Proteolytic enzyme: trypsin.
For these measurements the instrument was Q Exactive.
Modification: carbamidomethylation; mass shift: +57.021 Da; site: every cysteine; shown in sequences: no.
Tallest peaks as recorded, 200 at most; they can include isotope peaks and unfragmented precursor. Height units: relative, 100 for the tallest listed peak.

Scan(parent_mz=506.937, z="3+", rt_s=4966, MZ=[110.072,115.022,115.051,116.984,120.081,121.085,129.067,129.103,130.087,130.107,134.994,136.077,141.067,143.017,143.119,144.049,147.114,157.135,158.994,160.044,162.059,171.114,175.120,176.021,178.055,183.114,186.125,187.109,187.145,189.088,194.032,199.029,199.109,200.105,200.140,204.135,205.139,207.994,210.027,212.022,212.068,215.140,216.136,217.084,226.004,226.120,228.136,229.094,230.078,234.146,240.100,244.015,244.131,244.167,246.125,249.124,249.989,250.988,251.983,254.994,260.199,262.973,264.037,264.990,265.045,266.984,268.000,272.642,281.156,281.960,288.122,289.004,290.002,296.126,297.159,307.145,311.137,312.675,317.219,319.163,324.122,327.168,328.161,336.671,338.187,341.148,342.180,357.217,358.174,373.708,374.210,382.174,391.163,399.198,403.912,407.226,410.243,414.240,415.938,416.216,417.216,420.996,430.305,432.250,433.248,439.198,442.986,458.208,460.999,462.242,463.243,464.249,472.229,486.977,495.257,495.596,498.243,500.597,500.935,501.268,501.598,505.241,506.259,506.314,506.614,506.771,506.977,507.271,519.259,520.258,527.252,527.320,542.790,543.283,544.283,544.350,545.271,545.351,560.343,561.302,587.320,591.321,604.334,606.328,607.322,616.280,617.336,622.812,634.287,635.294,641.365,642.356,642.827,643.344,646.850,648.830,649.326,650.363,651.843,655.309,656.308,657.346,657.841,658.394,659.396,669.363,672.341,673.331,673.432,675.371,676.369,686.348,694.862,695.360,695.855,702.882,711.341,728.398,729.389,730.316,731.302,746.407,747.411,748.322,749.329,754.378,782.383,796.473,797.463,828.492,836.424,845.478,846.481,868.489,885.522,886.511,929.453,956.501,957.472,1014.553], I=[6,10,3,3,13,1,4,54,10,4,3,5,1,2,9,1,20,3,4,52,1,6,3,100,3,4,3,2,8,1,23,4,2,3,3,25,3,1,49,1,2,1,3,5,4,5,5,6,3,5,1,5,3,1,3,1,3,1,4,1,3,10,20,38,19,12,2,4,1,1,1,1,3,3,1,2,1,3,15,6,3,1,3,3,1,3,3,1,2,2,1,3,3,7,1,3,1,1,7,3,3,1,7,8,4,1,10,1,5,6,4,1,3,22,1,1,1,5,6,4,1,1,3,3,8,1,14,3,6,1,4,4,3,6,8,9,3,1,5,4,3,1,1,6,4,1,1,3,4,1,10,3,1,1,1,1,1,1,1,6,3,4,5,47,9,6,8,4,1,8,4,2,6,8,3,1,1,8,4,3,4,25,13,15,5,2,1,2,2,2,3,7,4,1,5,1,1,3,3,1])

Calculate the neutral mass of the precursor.
It is 1517.789 Da, since (m/z − 1.00728) × 3 gives that value.

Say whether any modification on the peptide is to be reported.
No, none.

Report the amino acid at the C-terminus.
That is lysine (K).

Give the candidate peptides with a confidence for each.
1. NDKFEGGINNLGLK: almost certain

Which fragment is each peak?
{"129.10": "y1-H2O", "658.39": "y6", "147.11": "y1", "317.22": "y3", "120.08": "imm F", "641.37": "y6-NH3", "130.09": "y1-NH3", "544.35": "y5", "659.40": "y6 M+1", "430.31": "y4", "500.94": "precursor-H2O 3+", "885.52": "y9", "501.27": "precursor-H2O 3+ M+1", "527.32": "y5-NH3", "130.11": "y1-H2O M+1", "634.29": "b5", "731.30": "b7-NH3", "260.20": "y2", "341.15": "b3-NH3", "230.08": "b2", "730.32": "b7-H2O", "358.17": "b3", "828.49": "y8", "212.07": "b2-H2O", "501.60": "precursor-H2O 3+ M+2", "505.24": "b4", "702.88": "y13 2+", "545.35": "y5 M+1", "868.49": "y9-NH3", "121.09": "imm F M+1", "635.29": "b5 M+1", "616.28": "b5-H2O"}

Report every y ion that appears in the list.
y1, y2, y3, y4, y5, y6, y8, y9 and y13.

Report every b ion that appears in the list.
b2, b3, b4 and b5.